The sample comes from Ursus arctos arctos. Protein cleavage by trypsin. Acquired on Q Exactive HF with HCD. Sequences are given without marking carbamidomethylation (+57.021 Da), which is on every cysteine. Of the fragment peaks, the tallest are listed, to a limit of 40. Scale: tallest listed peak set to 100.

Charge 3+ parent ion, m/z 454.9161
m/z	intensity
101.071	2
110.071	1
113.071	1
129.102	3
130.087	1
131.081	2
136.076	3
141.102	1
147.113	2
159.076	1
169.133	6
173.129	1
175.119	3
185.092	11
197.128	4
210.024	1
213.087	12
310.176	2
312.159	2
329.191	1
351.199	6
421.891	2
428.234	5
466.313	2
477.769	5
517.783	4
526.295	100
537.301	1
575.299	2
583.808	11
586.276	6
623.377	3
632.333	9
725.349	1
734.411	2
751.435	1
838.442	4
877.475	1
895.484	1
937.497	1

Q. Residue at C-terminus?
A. Arginine, symbol R.

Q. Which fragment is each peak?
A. 175.119 is y1, 329.191 is y3, 586.276 is y5, 428.234 is y7²⁺, 477.769 is y8²⁺, 526.295 is y9²⁺, 351.199 is y9³⁺, 583.808 is y10²⁺, 632.333 is y11²⁺, 421.891 is y11³⁺, 197.128 is b2, 725.349 is y6-NH3, 838.442 is y7-NH3, 937.497 is y8-NH3, 575.299 is y10-NH3²⁺, 169.133 is a2, 185.092 is PD-CO internal, 213.087 is PD internal, 466.313 is PVLR internal

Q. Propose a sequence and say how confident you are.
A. VPDPVLRPCPGR
Posterior probability: 99%